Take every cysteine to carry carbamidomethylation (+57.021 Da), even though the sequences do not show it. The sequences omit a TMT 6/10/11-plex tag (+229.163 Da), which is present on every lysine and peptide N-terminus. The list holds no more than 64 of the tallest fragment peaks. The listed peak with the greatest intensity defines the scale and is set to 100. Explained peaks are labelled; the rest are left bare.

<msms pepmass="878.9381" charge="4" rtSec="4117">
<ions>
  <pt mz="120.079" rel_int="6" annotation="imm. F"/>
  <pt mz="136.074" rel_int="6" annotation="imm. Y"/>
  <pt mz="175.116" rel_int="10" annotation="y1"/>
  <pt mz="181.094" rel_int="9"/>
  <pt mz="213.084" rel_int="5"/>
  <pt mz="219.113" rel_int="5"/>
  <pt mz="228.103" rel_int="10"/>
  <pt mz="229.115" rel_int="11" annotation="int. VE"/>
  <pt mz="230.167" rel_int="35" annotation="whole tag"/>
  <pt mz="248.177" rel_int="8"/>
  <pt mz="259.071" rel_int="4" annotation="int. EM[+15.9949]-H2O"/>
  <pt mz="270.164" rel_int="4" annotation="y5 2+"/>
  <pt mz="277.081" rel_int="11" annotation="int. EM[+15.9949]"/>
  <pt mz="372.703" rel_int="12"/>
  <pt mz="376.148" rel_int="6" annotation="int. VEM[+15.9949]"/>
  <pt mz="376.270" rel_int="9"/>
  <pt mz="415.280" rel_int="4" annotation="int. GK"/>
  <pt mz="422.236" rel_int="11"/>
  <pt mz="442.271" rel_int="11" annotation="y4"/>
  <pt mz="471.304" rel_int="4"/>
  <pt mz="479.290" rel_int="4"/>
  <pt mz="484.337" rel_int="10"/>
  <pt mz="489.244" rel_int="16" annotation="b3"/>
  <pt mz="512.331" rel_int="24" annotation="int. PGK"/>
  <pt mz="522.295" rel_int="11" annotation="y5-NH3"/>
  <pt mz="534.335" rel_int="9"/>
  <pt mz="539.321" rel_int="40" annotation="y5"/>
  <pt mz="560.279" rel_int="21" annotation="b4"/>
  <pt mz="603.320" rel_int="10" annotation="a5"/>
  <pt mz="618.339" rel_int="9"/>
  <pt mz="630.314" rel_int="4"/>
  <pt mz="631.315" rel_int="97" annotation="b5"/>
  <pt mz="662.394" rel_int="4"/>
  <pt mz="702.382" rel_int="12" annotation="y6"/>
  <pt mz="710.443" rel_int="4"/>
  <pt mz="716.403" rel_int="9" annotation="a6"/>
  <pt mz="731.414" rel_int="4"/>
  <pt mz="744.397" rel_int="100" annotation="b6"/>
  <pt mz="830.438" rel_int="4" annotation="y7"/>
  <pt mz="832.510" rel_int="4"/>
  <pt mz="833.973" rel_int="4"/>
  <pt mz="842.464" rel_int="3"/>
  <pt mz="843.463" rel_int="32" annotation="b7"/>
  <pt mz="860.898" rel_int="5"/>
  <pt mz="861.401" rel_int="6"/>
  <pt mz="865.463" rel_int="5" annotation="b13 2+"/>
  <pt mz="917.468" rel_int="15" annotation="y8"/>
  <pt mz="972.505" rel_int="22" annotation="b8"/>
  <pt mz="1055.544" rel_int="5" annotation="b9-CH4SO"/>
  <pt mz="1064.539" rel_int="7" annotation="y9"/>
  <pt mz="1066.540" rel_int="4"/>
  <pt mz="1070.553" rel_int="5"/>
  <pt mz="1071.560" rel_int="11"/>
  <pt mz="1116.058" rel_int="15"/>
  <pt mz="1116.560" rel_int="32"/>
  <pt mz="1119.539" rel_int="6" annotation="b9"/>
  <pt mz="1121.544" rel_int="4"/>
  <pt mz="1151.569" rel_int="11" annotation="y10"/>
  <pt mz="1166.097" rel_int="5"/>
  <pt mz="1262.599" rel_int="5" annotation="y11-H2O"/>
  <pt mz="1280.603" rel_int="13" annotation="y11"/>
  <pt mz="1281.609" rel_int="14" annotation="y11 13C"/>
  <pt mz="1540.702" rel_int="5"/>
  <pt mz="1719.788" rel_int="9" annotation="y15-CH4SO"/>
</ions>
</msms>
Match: SGDAAIVEM[+15.9949]VPGKPM[+15.9949]CVESFSQYPPLGR (near certain)
Modifications: oxidation on M9 and oxidation on M15 | Elemental formula: C148[13C]8H248N36[15N]2O47S3 | Calculated mass: 3511.7555 Da | Backbone bonds with an ion: 17 of 27 | From protein: Elongation factor 1-alpha 2 (Eef1a2, P62631) | Protein positions: 396-423 | Observed mass: 3511.723 Da | Order not shown by the fragments: S1-D3, V10-K13, P14-V17, P25-G27

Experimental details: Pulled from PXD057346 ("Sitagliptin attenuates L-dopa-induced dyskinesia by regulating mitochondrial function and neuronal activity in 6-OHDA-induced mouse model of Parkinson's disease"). The sample was sourced from Mus musculus. The sample: run type: fraction series; material: striatum; mixed conditions: vehicle + L-dopa and sitagliptin + L-dopa; fraction: fraction 11. The digesting enzyme was trypsin. Note that the data were acquired on Orbitrap Exploris 240 with HCD fragmentation.